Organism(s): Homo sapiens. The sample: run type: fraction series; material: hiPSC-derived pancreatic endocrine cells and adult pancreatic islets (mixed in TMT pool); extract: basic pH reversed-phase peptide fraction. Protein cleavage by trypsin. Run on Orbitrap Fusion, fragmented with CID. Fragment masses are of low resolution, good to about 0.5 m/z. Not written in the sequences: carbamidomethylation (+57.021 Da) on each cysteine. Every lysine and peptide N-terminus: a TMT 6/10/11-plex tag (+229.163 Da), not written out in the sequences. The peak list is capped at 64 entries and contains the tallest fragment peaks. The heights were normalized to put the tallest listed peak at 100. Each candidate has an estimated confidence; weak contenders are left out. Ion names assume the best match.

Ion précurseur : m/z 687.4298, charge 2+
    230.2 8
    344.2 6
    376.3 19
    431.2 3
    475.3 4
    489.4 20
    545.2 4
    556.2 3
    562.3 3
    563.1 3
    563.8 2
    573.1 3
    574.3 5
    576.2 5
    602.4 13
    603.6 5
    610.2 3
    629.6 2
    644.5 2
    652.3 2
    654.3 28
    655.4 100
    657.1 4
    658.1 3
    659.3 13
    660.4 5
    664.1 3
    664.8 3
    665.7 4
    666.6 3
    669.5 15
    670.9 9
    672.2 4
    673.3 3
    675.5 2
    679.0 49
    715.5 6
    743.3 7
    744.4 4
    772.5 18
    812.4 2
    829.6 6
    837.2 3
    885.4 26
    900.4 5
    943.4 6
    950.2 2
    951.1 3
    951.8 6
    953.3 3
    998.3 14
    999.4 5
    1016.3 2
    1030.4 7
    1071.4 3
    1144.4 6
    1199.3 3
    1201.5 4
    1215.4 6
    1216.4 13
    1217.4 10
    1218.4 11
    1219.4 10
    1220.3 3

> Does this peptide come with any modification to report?
No, there is none to report.

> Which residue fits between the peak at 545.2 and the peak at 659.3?
A difference of 114.1 is observed; it matches asparagine (N), residue mass 114.0.

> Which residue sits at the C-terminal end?
Lysine, symbol K.

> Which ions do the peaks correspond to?
y1 +K at 376.3; y2 +I at 489.4; y3 +I at 602.4; y4 +L at 715.5; y5 +N at 829.6; b1 +N at 344.2; b2 +S at 431.2; b3 +N at 545.2; b4 +N at 659.3; b5 +L at 772.5; b6 +I at 885.4; b7 +I at 998.3; y5-NH3 at 812.4; b4+i at 660.4; b7+i at 999.4

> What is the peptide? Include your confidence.
NSNNLIIK
Conf.: 99%

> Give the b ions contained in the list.
b1, b2, b3, b4, b5, b6 and b7.

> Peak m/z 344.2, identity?
The signal at m/z 344.2 corresponds to b1, namely the first residue (N), charge 1+.

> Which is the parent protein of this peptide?
Pannexin-1 (PANX1, Q96RD7), residues 205 to 212.